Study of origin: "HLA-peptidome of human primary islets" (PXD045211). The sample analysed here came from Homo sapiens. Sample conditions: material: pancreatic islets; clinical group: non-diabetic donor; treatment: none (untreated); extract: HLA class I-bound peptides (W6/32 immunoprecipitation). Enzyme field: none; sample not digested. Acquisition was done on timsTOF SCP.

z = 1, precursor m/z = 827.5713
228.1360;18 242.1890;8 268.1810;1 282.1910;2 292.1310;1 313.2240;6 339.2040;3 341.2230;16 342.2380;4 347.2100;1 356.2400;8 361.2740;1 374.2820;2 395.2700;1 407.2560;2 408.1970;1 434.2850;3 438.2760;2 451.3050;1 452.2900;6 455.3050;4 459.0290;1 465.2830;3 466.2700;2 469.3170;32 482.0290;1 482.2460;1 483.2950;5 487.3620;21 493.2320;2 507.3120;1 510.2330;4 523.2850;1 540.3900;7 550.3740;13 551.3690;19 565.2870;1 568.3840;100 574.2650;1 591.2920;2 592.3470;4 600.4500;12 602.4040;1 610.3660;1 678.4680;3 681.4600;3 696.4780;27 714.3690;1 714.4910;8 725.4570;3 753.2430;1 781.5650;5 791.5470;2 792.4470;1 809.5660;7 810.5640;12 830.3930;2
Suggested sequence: LNIKVKL
Certainty: 90%
Also possible: nothing close
Mods: none | Chemical formula: C39H74N10O9 | Bond coverage: 6 of 6 | Measured neutral mass: 826.564 Da
Explained peaks: 228.1360 b2, 242.1890 y2-H2O, 313.2240 a3, 341.2230 b3, 451.3050 b4-H2O, 452.2900 b4-NH3, 455.3050 int NIKV, 469.3170 b4, 487.3620 y4, 540.3900 a5, 550.3740 b5-H2O, 551.3690 b5-NH3, 568.3840 b5, 600.4500 y5, 678.4680 b6-H2O, 696.4780 b6, 714.4910 y6, 809.5660 parent-H2O, 810.5640 parent-NH3